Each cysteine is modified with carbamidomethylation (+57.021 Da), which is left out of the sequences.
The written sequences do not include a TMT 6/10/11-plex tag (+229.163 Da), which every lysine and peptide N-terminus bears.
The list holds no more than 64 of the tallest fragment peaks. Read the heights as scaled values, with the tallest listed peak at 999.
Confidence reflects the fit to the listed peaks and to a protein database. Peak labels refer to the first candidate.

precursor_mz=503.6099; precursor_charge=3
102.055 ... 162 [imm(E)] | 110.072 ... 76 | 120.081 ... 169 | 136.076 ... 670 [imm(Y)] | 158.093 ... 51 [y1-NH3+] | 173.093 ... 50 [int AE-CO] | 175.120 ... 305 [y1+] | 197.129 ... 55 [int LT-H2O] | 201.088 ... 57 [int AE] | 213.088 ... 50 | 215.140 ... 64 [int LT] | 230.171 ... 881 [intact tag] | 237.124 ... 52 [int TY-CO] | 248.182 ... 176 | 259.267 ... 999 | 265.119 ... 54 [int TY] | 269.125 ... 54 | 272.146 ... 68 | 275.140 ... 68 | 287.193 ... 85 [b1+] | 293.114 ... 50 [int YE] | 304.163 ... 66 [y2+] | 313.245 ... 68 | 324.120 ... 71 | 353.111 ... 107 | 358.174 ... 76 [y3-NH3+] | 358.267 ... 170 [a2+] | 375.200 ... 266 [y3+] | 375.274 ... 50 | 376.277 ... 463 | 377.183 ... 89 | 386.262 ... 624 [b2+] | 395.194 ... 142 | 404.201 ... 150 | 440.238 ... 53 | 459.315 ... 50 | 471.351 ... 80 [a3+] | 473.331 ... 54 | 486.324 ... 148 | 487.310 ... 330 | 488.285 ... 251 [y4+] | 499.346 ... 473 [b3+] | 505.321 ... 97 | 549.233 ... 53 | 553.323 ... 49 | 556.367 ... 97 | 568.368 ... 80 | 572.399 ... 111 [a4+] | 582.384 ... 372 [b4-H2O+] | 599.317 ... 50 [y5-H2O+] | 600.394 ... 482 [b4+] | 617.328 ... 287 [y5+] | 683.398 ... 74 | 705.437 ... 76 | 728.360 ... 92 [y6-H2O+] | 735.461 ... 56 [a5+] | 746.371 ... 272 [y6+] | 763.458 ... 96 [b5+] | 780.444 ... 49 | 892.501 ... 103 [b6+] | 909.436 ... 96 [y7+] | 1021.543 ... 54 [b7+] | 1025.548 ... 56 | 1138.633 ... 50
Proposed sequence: GVLTYEEIAER - 99%
Mods: only the fixed ones; Formula: C64[13C]4H110N15[15N]O22; Theoretical neutral mass: 1507.8085 Da; Explained intensity: 62%; Cleavages seen: 10 of 10; Residues whose order the peaks leave open: none

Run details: The sample was taken from Bacillus subtilis PY79. The sample: strain: PY79; material: mature spores; extract: high pH reversed-phase peptide fraction; fraction: 1. Enzyme: trypsin. Run on Orbitrap Fusion.